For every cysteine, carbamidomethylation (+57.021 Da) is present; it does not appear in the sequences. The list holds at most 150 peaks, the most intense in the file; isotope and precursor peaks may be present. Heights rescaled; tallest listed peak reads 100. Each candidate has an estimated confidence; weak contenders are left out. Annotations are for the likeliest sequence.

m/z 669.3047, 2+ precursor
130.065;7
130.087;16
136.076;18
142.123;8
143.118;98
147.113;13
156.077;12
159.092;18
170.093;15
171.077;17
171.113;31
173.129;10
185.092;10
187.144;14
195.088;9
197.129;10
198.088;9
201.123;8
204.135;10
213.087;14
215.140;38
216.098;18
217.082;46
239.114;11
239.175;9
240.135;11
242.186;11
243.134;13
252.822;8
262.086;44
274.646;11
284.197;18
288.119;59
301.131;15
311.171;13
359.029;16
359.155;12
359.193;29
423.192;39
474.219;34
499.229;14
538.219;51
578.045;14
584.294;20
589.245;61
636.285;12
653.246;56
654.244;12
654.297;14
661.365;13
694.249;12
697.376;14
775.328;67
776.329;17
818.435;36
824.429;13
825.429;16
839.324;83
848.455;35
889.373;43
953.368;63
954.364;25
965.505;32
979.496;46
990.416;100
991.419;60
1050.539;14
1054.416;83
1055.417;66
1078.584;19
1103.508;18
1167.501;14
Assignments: 130.087 (y1-NH3) | 143.118 (a2) | 147.113 (y1) | 159.092 (immonium W) | 171.113 (b2) | 284.197 (b3) | 359.193 (y3-CH4SO) | 423.192 (y3) | 474.219 (y4-CH4SO) | 538.219 (y4) | 589.245 (y5-CH4SO) | 653.246 (y5) | 654.244 (y5 isotope) | 775.328 (y6-CH4SO) | 776.329 (y6-CH4SO isotope) | 839.324 (y6) | 889.373 (y7-CH4SO) | 953.368 (y7) | 954.364 (y7 isotope) | 990.416 (y8-CH4SO) | 991.419 (y8-CH4SO isotope) | 1054.416 (y8) | 1055.417 (y8 isotope) | 1103.508 (y9-CH4SO) | 1167.501 (y9)
Sequence: GIITNWDDM(+15.99)EK
How sure: 99%
Mods: oxidation on M9
Mass error: -1.5 ppm
Cleavages seen: 8 of 10
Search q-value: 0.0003
Residues whose order the peaks leave open: G1-I2, M9-E10

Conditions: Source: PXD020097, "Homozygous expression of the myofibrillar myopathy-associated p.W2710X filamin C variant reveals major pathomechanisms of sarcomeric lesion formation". Species of origin: Mus musculus. Proteolytic enzyme: trypsin. Instrument = Q Exactive.